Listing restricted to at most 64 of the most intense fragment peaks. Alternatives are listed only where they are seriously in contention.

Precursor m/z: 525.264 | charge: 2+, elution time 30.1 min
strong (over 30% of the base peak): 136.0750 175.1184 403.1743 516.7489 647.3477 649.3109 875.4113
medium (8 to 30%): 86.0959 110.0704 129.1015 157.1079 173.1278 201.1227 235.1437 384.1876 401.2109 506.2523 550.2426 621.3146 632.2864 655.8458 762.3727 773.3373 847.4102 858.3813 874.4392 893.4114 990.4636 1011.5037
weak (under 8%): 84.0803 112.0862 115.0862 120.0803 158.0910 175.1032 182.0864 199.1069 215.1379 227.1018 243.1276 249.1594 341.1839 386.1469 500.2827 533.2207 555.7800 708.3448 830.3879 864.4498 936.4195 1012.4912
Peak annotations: {"175.1184": "y_1", "401.2109": "y_3", "500.2827": "y_4", "647.3477": "y_5", "762.3727": "y_6", "893.4114": "y_7", "403.1743": "b_3", "550.2426": "b_4", "649.3109": "b_5", "875.4113": "b_7", "157.1079": "y_1-H2O", "158.0910": "y_1-NH3", "384.1876": "y_3-NH3", "386.1469": "b_3-NH3", "533.2207": "b_4-NH3", "632.2864": "b_5-NH3", "858.3813": "b_7-NH3", "621.3146": "a_5", "847.4102": "a_7", "516.7489": "precursor-NH3 2+", "199.1069": "int. PE-CO", "227.1018": "int. PE", "112.0862": "imm(R-NH3)", "120.0803": "imm(F)"}
Hits:
- RMDFVPER: confident
Molecular formula: C45H72N14O13S
Matched intensity: 65%
Backbone bonds with an ion: 6 of 7
Protein: Ribosomal protein RPS17 (RPS17, A0A125YWE8)
Taxon: Toxoplasma gondii
Order taken from the database: P6-E7

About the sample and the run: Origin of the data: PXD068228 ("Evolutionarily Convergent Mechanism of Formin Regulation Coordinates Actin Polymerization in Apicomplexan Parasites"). Organism of origin: Toxoplasma gondii ME49. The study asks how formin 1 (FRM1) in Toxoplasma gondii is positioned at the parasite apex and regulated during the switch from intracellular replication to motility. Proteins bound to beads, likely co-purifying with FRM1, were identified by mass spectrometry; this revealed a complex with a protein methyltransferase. Recorded for this sample: strain: ME49; extract: in-gel tryptic digest. The digest was prepared with trypsin. MS used: Orbitrap Eclipse.